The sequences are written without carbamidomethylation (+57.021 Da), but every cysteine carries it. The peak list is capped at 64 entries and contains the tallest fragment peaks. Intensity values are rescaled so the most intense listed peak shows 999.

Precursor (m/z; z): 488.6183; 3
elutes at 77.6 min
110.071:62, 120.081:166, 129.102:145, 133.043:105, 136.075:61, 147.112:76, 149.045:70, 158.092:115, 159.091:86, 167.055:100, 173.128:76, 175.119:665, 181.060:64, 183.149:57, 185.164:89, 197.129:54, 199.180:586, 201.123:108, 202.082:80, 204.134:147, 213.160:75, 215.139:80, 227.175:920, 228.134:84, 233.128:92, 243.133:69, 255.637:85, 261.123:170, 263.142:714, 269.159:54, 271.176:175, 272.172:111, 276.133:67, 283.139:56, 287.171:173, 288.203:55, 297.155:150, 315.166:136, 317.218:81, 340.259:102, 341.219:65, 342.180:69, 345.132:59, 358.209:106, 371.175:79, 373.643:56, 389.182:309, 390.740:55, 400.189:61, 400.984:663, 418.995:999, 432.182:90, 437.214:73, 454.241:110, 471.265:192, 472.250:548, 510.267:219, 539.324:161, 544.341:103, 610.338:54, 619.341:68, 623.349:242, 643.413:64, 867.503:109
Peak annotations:
110.07	H immonium
129.10	y1-H2O
133.04	C(cam) immonium
147.11	y1
199.18	a2
204.13	y2
227.18	b2
228.13	int VGA
317.22	y3
341.22	int GAVI
371.18	int LCP
390.74	y8++
539.32	y11++
544.34	y6
610.34	y12-H2O++
619.34	y12++
643.41	y7
867.50	y9
Sequence: LLCPLSHVGAVIGK
How sure: confident, 99%
Could also be: -
Formula: C66H114N18O17S
Theoretical neutral mass: 1462.8330 Da
Precursor mass error: +0.0 ppm
Bonds covered: 9 of 13
Stretches of unproven order: P4-L5, G9-V11

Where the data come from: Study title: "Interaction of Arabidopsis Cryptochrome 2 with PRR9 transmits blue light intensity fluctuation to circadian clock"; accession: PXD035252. This one is from Arabidopsis thaliana. The study asks how blue light intensity reaches the Arabidopsis circadian clock, showing that CRY2 binds the clock protein PRR9 and limits its phosphorylation. Immunoprecipitation-mass spectrometry of PRR9-GFP from blue-light-exposed transgenic seedlings, in biological replicates, was used to map in vivo PRR9 phosphorylation sites. Experimental condition: genotype: PRR9:PRR9-GFP transgenic; material: seedlings; treatment: blue light 40 µmol m-2 s-1; time: 5 h blue light from ZT0 (ZT5); medium: MS medium with 3% sucrose; extract: GFP-Trap immunoprecipitation of PRR9-GFP, on-bead trypsin digest. Digestion of the proteins employed trypsin. Setup: Orbitrap Fusion Lumos, HCD.